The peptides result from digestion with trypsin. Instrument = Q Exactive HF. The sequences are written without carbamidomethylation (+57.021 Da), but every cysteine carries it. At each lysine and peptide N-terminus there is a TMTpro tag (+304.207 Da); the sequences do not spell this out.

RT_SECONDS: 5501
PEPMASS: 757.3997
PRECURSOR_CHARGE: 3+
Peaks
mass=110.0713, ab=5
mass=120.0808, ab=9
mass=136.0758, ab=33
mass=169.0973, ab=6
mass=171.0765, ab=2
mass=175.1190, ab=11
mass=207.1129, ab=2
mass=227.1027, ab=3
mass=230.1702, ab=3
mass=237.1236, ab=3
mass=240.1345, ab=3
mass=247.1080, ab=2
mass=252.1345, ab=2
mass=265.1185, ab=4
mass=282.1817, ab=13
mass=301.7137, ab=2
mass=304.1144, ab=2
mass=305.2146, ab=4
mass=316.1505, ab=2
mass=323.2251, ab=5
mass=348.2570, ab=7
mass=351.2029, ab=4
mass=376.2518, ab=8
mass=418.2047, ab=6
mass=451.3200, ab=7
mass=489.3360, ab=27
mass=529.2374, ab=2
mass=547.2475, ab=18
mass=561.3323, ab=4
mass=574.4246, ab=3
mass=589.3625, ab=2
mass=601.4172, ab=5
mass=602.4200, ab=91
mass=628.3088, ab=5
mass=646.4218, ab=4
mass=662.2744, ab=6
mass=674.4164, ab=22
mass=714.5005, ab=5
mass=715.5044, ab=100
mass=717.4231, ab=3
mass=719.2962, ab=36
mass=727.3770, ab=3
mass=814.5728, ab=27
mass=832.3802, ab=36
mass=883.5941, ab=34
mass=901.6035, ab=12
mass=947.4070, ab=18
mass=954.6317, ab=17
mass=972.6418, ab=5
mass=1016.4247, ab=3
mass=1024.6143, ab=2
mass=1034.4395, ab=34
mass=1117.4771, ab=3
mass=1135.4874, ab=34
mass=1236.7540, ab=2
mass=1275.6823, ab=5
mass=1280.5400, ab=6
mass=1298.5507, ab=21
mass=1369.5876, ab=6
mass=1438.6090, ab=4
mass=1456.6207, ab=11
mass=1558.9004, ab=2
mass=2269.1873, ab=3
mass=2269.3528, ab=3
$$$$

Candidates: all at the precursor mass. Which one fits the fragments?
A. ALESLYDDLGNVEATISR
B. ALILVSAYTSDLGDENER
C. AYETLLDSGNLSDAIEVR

Answer: B, ALILVSAYTSDLGDENER.

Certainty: almost certain, 99%
Explained peaks: 715.5044 -> b4, 602.4200 -> b3, 832.3802 -> y7, 719.2962 -> y6, 1135.4874 -> y10, 883.5941 -> b6-18, 1034.4395 -> y9, 136.0758 -> immonium Y, 814.5728 -> b5, 489.3360 -> b2, 1298.5507 -> y11, 947.4070 -> y8, 547.2475 -> y4, 954.6317 -> b7-18, 901.6035 -> b6, 1456.6207 -> y13, 175.1190 -> y1, 376.2518 -> b1, 348.2570 -> a1, 662.2744 -> y5, 1369.5876 -> y12, 418.2047 -> y3, 1280.5400 -> y11-18, 972.6418 -> b7, 265.1185 -> y4-18^2+, 1438.6090 -> y13-18, 305.2146 -> whole tag, 1016.4247 -> y9-18, 574.4246 -> a3, 1117.4771 -> y10-18, 304.1144 -> internal TSD, 529.2374 -> y4-18, 316.1505 -> internal SDL, 1236.7540 -> b9